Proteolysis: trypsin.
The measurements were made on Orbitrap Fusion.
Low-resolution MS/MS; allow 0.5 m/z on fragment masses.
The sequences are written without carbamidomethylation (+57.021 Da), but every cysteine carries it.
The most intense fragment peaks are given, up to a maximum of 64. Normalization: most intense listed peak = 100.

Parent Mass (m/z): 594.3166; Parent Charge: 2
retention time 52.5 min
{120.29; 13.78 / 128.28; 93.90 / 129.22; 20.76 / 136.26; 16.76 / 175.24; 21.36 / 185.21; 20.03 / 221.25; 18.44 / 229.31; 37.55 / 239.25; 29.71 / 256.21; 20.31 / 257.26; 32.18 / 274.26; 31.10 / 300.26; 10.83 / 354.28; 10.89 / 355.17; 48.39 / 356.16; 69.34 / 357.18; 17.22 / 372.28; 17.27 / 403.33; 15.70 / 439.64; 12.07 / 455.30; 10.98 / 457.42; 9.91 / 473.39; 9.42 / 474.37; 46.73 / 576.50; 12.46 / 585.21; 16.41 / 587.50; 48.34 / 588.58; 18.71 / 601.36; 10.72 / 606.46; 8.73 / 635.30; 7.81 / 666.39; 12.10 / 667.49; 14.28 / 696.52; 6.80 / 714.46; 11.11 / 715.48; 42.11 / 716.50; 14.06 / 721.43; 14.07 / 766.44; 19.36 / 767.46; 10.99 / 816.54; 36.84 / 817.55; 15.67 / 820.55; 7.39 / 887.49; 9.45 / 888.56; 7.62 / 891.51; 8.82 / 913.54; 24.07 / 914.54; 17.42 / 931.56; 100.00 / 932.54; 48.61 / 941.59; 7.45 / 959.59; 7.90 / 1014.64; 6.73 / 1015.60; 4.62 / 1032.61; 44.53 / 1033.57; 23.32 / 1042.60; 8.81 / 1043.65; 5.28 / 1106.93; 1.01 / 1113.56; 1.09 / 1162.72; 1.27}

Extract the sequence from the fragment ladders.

The 2+ precursor ion, m/z 594.3166, has neutral mass 1186.619 Da.

The y ladder begins at 19.018 (water plus a proton) and is read from the C-terminus:
y1 175.24: +156.22 = R
y2 274.26: +99.02 = V
y3 403.33: +129.07 = E
y4 474.37: +71.04 = A
y5 587.50: +113.13 = L/I
y6 715.48: +127.98 = K/Q
y7 816.54: +101.06 = T
y8 931.56: +115.02 = D
y9 1032.61: +101.05 = T
Intact peptide (MH+) less the final y ion: 155.02 = a gap, left open

From the N-terminus, the b series, with one proton (1.007) as its origin:
b2 257.26: +256.25 = a gap consistent with K/Q + K/Q
b3 372.28: +115.02 = D
b4 473.39: +101.11 = T
b5 601.36: +127.97 = K/Q
b6 714.46: +113.10 = L/I

That gives {155.02}TDT(K/Q)LAEVR; these steps do not settle the rest. Read L as L or I.

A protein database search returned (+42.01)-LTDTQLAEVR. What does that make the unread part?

- (+42.01)-L: calculated 155.095, observed 155.02
Total: 1186.619 Da calculated, 1186.619 Da from the precursor.

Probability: 0.85
Interpreted peaks: {"128.28": "a1", "175.24": "y1", "229.31": "a2", "239.25": "b2-H2O", "256.21": "y2-H2O", "257.26": "b2", "274.26": "y2", "354.28": "b3-H2O", "372.28": "b3", "403.33": "y3", "455.30": "b4-H2O", "457.42": "y4-NH3 or y8-H2O 2+", "473.39": "b4", "474.37": "y4", "585.21": "precursor-H2O 2+", "587.50": "y5", "588.58": "y5 isotope", "601.36": "b5", "696.52": "b6-H2O", "714.46": "b6", "715.48": "y6", "716.50": "y6 isotope", "816.54": "y7", "817.55": "y7 isotope", "913.54": "y8-H2O", "931.56": "y8", "932.54": "y8 isotope", "1014.64": "y9-H2O", "1032.61": "y9", "1033.57": "y9 isotope"}